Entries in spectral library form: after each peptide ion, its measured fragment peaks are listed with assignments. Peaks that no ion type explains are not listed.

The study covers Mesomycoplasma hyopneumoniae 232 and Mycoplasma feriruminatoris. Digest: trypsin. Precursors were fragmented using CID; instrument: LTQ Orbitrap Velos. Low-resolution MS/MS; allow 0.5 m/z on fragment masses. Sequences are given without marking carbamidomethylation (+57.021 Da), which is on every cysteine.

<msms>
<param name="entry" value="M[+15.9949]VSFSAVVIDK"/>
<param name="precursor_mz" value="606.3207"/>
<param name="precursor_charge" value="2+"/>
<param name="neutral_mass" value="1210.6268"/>
<productMz>219.1 247.0 262.1 316.1 334.1 375.2 463.1 474.3 475.3 532.8 573.4 621.3 644.4 645.4 713.5 720.3 731.4 732.5 738.3 739.4 819.4 820.4 837.4 838.4 878.5 879.5 947.5 950.6 965.5 966.5 1064.6 1065.5</productMz>
<rel_int>0.24 0.17 0.07 0.04 0.12 0.11 0.07 0.28 0.05 0.04 0.11 0.03 0.11 0.02 0.02 0.04 0.36 0.09 0.06 0.02 0.03 0.02 0.04 0.02 0.37 0.14 0.07 0.03 1.00 0.41 0.03 0.02</rel_int>
<label>"a2" "b2" "y2" "b3-H2O" "b3" "y3" "b4-H2O" "y4" "y4 isotope" "y10++" "y5" "b6-H2O" "y6" "y6 isotope" "y7-H2O" "b7-H2O" "y7" "y7 isotope" "b7" "b7 isotope" "b8-H2O" "b8-H2O isotope" "b8" "b8 isotope" "y8" "y8 isotope" "y9-H2O" "b9" "y9" "y9 isotope" "y10" "b10"</label>
</msms>
Certainty: 0.99

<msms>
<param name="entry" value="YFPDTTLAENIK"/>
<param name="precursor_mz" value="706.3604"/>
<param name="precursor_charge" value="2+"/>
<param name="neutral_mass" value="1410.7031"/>
<productMz>283.1 311.1 374.3 503.3 542.4 551.4 574.3 575.3 624.7 788.5 789.5 889.6 890.6 1004.6 1101.6 1102.6</productMz>
<rel_int>0.12 0.05 0.02 0.03 0.19 1.00 0.07 0.02 0.03 0.05 0.01 0.07 0.03 0.03 0.34 0.15</rel_int>
<label>"a2" "b2" "y3" "y4" "y10-H2O++" "y10++" "y5" "y5 isotope" "y11++" "y7" "y7 isotope" "y8" "y8 isotope" "y9" "y10" "y10 isotope"</label>
</msms>
Certainty: 0.99